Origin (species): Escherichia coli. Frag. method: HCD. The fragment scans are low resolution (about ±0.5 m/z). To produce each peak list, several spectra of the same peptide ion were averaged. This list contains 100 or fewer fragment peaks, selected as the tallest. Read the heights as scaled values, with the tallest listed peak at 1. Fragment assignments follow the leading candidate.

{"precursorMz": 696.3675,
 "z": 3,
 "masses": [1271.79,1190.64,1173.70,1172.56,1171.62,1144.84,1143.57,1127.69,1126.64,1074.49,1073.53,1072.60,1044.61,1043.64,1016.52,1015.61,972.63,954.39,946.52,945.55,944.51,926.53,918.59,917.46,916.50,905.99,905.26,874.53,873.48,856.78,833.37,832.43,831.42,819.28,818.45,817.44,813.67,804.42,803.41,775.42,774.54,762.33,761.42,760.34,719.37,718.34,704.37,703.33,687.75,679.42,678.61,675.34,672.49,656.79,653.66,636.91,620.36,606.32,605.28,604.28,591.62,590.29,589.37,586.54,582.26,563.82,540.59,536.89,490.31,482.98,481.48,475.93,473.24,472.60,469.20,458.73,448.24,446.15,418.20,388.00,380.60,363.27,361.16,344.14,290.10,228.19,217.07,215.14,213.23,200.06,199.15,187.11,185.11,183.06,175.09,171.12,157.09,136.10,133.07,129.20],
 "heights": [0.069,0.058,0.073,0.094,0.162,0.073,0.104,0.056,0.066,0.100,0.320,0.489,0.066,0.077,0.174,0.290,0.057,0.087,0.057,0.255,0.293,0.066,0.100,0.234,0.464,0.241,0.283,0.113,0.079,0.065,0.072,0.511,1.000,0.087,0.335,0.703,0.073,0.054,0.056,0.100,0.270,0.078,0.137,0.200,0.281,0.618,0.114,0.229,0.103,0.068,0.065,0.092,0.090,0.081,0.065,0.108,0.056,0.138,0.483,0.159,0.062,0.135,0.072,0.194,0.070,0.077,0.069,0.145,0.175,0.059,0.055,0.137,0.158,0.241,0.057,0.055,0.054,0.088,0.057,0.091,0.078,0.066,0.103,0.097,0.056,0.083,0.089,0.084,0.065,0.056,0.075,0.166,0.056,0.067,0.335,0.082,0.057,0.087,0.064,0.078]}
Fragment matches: 175.09 y1 +R | 290.10 y2 +D | 361.16 y3 +A | 490.31 y4 +E | 605.28 y5 +D | 718.34 y6 +L | 817.44 y7 +V | 916.50 y8 +V | 458.73 y8(2+) | 1015.61 y9 +V | 1143.57 y10 +Q | 363.27 b3 +Q[Gln->pyro-Glu]NH | 590.29 b5 +IN | 703.33 b6 +L | 760.34 b7 +G | 831.42 b8 +A | 944.51 b9 +I | 1072.60 b10 +Q | 536.89 b10(2+) | 1171.62 b11 +V | 586.54 b11(2+) | 157.09 y1-18 | 344.14 y3-17 | 1126.64 y10-17 | 926.53 b9-18 | 448.24 a4 | 675.34 a6 | 803.41 a8 | 473.24 y4-17 or b9(2+) | 606.32 y5 iso1 | 704.37 b6 iso1 | 719.37 y6 iso1 | 818.45 y7 iso1 | 832.43 b8 iso1 | 917.46 y8 iso1 | 1016.52 y9 iso1 | 1073.53 b10 iso1 | 1127.69 y10-17 iso1 | 1172.56 b11 iso1
Best hit: Q[Gln->pyro-Glu]NHINLGAIQVVVLDEADR (0.99)
Mods: cyclisation to pyroglutamate on Q1
Bonds covered: 15 of 18
Residues the ladder does not order: Q1-H3, I4-N5